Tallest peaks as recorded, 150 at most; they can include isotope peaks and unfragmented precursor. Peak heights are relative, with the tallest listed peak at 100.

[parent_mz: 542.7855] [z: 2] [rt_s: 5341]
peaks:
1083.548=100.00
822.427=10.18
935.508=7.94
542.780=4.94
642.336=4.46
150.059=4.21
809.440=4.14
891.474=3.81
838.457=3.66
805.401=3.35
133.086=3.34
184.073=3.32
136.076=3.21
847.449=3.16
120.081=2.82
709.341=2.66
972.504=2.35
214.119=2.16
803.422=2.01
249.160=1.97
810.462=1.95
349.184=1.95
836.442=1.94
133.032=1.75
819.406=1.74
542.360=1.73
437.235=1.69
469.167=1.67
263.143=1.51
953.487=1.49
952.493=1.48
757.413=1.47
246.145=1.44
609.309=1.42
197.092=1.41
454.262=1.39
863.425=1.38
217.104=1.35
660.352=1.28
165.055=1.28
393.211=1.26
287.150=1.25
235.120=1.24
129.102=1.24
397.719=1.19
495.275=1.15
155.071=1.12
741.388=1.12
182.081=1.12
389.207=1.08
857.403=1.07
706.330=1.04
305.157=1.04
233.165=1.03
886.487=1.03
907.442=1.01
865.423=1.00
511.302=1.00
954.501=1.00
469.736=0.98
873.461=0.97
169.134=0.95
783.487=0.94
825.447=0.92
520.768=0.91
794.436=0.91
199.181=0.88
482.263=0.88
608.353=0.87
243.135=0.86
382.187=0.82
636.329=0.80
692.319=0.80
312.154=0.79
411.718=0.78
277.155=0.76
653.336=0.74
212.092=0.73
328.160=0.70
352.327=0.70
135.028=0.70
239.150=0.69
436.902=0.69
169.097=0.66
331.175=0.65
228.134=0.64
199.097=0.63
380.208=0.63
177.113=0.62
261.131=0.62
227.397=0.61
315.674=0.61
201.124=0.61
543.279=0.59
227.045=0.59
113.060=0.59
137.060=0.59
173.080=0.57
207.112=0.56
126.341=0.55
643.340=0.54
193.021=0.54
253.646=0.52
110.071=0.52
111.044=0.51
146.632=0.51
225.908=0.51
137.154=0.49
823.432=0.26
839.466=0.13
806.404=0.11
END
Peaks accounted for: [(150.06, "y1+"), (263.14, "y2+"), (660.35, "y5+"), (757.41, "y6+"), (214.12, "b2+"), (328.16, "b3+"), (709.34, "b6+"), (822.43, "b7+"), (411.72, "b7++"), (935.51, "b8+"), (197.09, "b2-NH3+"), (692.32, "b6-NH3+"), (805.40, "b7-NH3+"), (794.44, "a7+"), (110.07, "imm H"), (120.08, "imm F"), (806.40, "b7-NH3+ isotope"), (823.43, "b7+ isotope")]
Likeliest peptide: VNNPHFLIM [very strong]
Error: +2.7 ppm | Intensity explained: 17% | Bonds covered: 6 of 8 | Protein match: Structural maintenance of chromosomes protein 2 (SMC2, O95347) | Protein positions: 138-146 | Measured neutral mass: 1083.556 Da | Order taken from the database: V1-N2, H5-F6

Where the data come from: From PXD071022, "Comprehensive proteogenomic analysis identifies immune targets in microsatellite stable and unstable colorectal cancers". Taxonomy: Homo sapiens. Conditions of this sample: material: primary tumor tissue (colon); clinical group: gastrointestinal stromal tumor; extract: HLA class I peptides (W6/32 immunoprecipitation). No protease digestion was performed before the peptides were measured. The spectra were recorded on Orbitrap Ascend.